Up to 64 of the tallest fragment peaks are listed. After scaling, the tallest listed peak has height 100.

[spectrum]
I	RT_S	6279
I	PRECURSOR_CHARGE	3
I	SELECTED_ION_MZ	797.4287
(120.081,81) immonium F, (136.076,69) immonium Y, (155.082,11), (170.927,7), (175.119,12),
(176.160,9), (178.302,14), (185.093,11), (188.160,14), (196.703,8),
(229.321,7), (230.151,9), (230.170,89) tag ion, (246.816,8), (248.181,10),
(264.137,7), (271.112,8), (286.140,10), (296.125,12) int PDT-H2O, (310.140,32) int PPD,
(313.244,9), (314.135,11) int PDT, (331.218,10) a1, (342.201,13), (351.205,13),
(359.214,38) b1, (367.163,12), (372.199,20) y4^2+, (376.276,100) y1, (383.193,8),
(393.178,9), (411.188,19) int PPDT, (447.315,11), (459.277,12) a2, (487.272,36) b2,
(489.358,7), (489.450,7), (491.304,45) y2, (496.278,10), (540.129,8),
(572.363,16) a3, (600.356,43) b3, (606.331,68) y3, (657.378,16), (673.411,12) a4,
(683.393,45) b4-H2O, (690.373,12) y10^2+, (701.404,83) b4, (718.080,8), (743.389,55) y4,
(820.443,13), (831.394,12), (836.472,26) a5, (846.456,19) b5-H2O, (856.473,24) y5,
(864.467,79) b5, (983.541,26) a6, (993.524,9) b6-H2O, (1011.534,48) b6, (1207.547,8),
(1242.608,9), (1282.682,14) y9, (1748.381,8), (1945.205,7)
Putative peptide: (tmt)-EQLTYFPPDTLLHDDK(tmt)
Confidence: high, 99%
PTMs: a TMT 6/10/11-plex tag on the N-terminus and a TMT 6/10/11-plex tag on K16 | Molecular formula: C104[13C]8H170N22[15N]2O33 | Monoisotopic mass: 2389.2571 Da | Mass error: +3.0 ppm | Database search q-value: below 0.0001 | Protein: Jouberin (Ahi1, Q8K3E5) | Residues: 67-82 | Taxon: Mus musculus | Residues the ladder does not order: P8-L11

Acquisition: The analysed material came from Mus musculus. Proteolysis: trypsin. Mass spectrometer used: Orbitrap Fusion Lumos.